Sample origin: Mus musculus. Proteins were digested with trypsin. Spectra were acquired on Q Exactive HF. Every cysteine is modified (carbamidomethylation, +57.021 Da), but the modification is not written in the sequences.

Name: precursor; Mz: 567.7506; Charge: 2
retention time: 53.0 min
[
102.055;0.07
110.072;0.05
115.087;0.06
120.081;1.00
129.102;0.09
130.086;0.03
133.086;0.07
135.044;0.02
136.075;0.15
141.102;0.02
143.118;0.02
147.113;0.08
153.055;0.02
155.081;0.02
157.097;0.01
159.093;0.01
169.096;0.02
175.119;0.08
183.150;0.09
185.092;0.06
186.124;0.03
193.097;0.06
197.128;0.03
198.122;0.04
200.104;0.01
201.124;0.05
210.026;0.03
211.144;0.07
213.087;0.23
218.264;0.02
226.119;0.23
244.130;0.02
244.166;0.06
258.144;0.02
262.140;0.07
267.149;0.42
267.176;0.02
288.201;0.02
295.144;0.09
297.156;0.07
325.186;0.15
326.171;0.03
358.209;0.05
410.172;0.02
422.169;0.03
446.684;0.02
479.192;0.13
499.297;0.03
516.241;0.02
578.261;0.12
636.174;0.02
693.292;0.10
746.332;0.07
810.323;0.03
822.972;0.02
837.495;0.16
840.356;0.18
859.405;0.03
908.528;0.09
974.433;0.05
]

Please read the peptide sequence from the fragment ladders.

The precursor appears at m/z 567.7506 with charge 2+; its neutral mass is 1133.487 Da.

y ions read from the C-terminal end; the starting point is water plus a proton (19.018):
y1 147.113: +128.095 = K
y2 262.140: +115.027 = possibly D
y3 422.169: +160.029 = C(+57.02)
y4 479.192: +57.023 = G
y5 578.261: +99.069 = V
y6 693.292: +115.031 = D
y7 840.356: +147.064 = F
From the final y ion to the full peptide (MH+): 294.14 = possibly F + F

What the steps support is {294.14}FDVGC{115.027}K; they leave the rest open.

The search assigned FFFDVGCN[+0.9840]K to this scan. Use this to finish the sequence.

294.14: FF, 294.137 by calculation
115.027: N[+0.9840], 115.027 by calculation
Whole peptide: calculated 1133.485 Da, measured 1133.487.

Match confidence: 99%
Fragment annotation: 120.081 -> F immonium; 129.102 -> y1-H2O; 130.086 -> y1-NH3; 147.113 -> y1; 157.097 -> VG internal; 244.130 -> y2-H2O; 262.140 -> y2; 267.149 -> a2; 295.144 -> b2; 410.172 -> FFD internal; 422.169 -> y3; 479.192 -> y4; 578.261 -> y5; 693.292 -> y6; 840.356 -> y7